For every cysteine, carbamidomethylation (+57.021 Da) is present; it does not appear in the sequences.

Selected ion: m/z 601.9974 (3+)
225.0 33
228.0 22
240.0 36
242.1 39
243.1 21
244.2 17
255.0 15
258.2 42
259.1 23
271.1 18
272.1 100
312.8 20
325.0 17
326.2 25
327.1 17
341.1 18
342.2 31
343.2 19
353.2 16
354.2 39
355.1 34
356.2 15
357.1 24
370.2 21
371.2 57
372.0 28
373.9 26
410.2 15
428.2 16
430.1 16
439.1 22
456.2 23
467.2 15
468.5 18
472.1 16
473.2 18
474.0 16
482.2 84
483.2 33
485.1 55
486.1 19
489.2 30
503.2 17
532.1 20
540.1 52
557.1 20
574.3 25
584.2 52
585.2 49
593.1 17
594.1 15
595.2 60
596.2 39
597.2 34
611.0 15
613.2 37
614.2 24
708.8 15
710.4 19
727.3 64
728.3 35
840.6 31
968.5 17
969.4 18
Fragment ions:
* 272.1 = y2
* 371.2 = y3
* 613.2 = y5
* 727.3 = y6
* 840.6 = y7
* 968.5 = y8
* 225.0 = b2
* 354.2 = b3
* 482.2 = b4
* 595.2 = b5
* 255.0 = y2-NH3
* 353.2 = y3-H2O
* 467.2 = y4-H2O
* 485.1 = y4 or y8^2
* 483.2 = b4 isotope
* 728.3 = y6 isotope
First choice: [Gln->pyro-Glu]-QLEQLIQQLNQNVPR
ID confidence: firm
Not ruled out: none
Modified residues: cyclisation to pyroglutamate on the N-terminus; Theoretical neutral mass: 1802.9639 Da; Bond coverage: 10 of 14; Species: Bacillus subtilis; Measured neutral mass: 1802.970 Da; Order taken from the database: Q1-L2, I6-Q7, Q11-N12, P14-R15

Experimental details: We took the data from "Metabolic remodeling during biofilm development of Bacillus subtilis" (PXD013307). Sample species: Bacillus subtilis subsp. subtilis NCIB 3610 = ATCC 6051 = DSM 10. The sample: strain: NCIB 3610; material: pellicle biofilm cells; time: 28 h. Proteins were digested with trypsin. Dissociation method: HCD. Low-resolution MS/MS; allow 0.5 m/z on fragment masses.